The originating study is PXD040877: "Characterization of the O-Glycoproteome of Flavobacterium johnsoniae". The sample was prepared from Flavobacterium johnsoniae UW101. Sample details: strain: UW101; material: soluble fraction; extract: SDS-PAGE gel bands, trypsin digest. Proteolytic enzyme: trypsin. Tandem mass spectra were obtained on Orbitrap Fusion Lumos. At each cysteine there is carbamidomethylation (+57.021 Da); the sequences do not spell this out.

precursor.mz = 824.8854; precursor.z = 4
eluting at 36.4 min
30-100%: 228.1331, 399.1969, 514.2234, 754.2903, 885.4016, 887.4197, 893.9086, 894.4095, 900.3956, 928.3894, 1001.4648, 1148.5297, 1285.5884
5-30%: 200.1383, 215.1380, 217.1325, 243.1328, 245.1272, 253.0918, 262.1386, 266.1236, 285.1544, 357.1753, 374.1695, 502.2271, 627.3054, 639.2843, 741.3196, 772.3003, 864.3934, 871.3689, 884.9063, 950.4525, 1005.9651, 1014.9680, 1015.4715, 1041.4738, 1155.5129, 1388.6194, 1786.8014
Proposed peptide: GAHM[Oxidation]GGGTSVGLNIELPFEQHFNPYIDHDK [near certain, 99%]
Mods: oxidation on M4
Calculated monoisotopic mass: 3295.5357 Da
Precursor mass error: -7.0 ppm
Matched intensity: 99%
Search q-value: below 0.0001
Species: Flavobacterium johnsoniae
Order not shown by the fragments: G1-H3, M4-S9, P17-Q20, P24-Y25, D29-K30
Peak identities: int. LN-CO = 200.1383; int. IE-CO = 215.1380; int. PF-CO = 217.1325; int. LN = 228.1331; int. IE = 243.1328; int. PF = 245.1272; int. DH = 253.0918; y2 = 262.1386; b3 = 266.1236; int. GLN = 285.1544; int. NIE = 357.1753; int. PFE = 374.1695; y3 = 399.1969; int. PFEQ = 502.2271; y4 = 514.2234; y5 = 627.3054; int. PFEQH = 639.2843; int. PYIDHD = 741.3196; b9-H2O = 754.2903; b9 = 772.3003; b11-CH4SO = 864.3934; b10 = 871.3689; y14-H2O++ = 884.9063; y14-NH3++ = 885.4016; y7 = 887.4197; y14++ = 893.9086; y14++ isotope = 894.4095; a11 = 900.3956; b11 = 928.3894; y15++ = 950.4525; y8 = 1001.4648; y16-H2O++ = 1005.9651; y16++ = 1014.9680; y16++ isotope = 1015.4715; b12 = 1041.4738; y9 = 1148.5297; b13 = 1155.5129; y10 = 1285.5884; y14 = 1786.8014